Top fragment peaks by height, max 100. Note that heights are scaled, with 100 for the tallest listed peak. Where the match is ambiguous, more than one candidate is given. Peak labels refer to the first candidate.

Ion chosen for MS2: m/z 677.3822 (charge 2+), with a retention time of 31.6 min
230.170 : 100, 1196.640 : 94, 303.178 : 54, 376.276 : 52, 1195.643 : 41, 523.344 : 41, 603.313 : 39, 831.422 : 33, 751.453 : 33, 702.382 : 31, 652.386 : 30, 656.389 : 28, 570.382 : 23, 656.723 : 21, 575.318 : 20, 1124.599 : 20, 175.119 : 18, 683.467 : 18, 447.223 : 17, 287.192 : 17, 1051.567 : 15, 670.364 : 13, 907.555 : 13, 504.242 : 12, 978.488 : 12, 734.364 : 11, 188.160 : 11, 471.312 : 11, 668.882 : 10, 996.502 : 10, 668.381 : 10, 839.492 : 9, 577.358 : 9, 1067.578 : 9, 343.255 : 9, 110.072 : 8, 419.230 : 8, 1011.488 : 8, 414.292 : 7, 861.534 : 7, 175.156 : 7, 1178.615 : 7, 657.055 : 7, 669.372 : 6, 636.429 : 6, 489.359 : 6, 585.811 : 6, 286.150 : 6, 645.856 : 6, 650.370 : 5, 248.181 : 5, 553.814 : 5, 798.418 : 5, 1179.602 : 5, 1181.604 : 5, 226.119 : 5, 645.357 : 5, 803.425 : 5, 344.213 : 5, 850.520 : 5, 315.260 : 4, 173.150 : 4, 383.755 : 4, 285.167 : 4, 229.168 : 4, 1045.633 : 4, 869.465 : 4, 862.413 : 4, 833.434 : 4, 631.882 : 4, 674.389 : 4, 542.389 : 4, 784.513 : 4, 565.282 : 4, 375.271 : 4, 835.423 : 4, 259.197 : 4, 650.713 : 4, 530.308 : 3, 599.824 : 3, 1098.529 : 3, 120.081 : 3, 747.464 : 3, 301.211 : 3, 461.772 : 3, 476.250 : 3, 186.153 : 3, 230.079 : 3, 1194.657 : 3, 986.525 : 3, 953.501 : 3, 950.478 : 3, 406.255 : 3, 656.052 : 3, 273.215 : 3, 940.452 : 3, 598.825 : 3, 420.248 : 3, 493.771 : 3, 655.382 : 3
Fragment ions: y1 (376.28); y2 (523.34); y3 (652.39); y4 (751.45); y5 (850.52); y6 (907.56); y7 (1067.58); b1 (287.19); b2 (447.22); b3 (504.24); b4 (603.31); b5 (702.38); b6 (831.42); b7 (978.49); a1 (259.20); a2 (419.23); a3 (476.25); a4 (575.32); a5 (674.39); a6 (803.43); precursor-H2O(2+) (668.38); F immonium (120.08); cleaved tag (230.17); precursor-H2O(2+) iso1 (668.88)
First choice: [TMT6plex]-GC[Carbamidomethyl]GVVEFK[TMT6plex]
Est. probability: 99%
Modified residues: a TMT 6/10/11-plex tag on the N-terminus, carbamidomethylation on C2 and a TMT 6/10/11-plex tag on K8
Chemical formula: C55[13C]8H102N12[15N]2O16S
Mass error: -2.2 ppm
Bonds covered: 7 of 7
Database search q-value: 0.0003
Source protein: Myelin expression factor 2 (Myef2, Q8C854)
Protein positions: 133-140
Organism: Mus musculus
Precursor neutral mass: 1352.750 Da
Stretches of unproven order: none
Probably co-isolated: [TMT6plex]-AIGVLTSGGDAQGM[Oxidation]NAAVR (3+, m/z 678.36): y1 (175.12); b2 (414.29); b3 (471.31); y5 (530.31); b4 (570.38); b5 (683.47); y7 (734.36); b6 (784.51)

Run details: This sample is of Mus musculus origin. The study compares brain proteomes of wobbler mice, a model of amyotrophic lateral sclerosis (ALS), with wild-type littermates. Samples were TMT-labelled, pooled and fractionated at high pH; each run is one fraction of the pooled mixture. The sample: material: brain; tmt mix: wobbler and wild type; fraction: 12. The sample was digested using trypsin. Instrument for these spectra: Q Exactive.